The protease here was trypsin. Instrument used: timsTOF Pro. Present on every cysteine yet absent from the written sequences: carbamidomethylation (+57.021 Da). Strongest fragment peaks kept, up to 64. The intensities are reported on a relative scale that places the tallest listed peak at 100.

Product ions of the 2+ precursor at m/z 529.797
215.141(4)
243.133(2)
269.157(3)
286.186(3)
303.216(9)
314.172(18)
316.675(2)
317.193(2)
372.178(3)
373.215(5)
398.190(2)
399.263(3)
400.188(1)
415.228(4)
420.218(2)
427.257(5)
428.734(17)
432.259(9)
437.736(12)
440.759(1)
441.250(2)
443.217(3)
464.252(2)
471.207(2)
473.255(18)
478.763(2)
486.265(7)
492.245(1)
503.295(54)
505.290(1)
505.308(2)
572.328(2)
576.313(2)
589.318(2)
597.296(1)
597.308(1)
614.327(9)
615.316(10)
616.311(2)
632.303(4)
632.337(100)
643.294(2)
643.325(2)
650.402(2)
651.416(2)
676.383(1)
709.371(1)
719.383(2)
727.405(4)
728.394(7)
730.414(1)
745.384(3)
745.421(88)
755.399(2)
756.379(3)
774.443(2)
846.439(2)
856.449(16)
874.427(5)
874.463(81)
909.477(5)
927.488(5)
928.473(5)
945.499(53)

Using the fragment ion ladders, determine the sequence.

Precursor (2+) at m/z 529.797: neutral mass 1057.579 Da.

The y ions, taken from the C-terminus, build up from water plus a proton (19.018):
y2 303.216: +284.198 = a gap (could be K + R, in either order)
y3 432.259: +129.043 = E
y4 503.295: +71.036 = A
y5 632.337: +129.042 = E
y6 745.421: +113.084 = L/I
y7 874.463: +129.042 = E
y8 945.499: +71.036 = A
Last y -> MH+ (whole peptide): 113.09 = L/I

Here is the b series, read from the N-terminus and starting from a proton (1.007):
b? 314.172: +313.165 = a gap of unknown composition
b? 427.257: +113.085 = L/I
b? 756.379: +329.122 = a gap of unknown composition
What is left from the last b ion to MH+ less water: 284.20 = a gap (could be K + R, in either order)

What the steps support is LAELEAE<gap 284.198>; they leave the rest open. Any L could be I.

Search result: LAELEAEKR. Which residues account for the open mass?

The gap of 284.198 is KR, calculated 284.196.
Peptide mass: 1057.577 Da (calculated).

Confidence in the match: 0.99
Peaks accounted for:
  632.337 y5
  745.421 y6
  874.463 y7
  503.295 y4
  945.499 y8
  473.255 y8(2+)
  314.172 b3
  428.734 y7-H2O(2+)
  856.449 y7-H2O
  437.736 y7(2+)
  615.316 y5-NH3
  432.259 y3
  303.216 y2
  614.327 y5-H2O
  486.265 y4-NH3
  728.394 y6-NH3
  427.257 b4
  373.215 y6(2+)
  927.488 y8-H2O
  928.473 y8-NH3
  415.228 y3-NH3
  727.405 y6-H2O
  215.141 int(EL-CO)
  399.263 a4
  372.178 int(ELE)
  443.217 int(AELE)
  756.379 b7
  286.186 y2-NH3
  464.252 y8-H2O(2+)
  243.133 int(EL)
  316.675 y5(2+)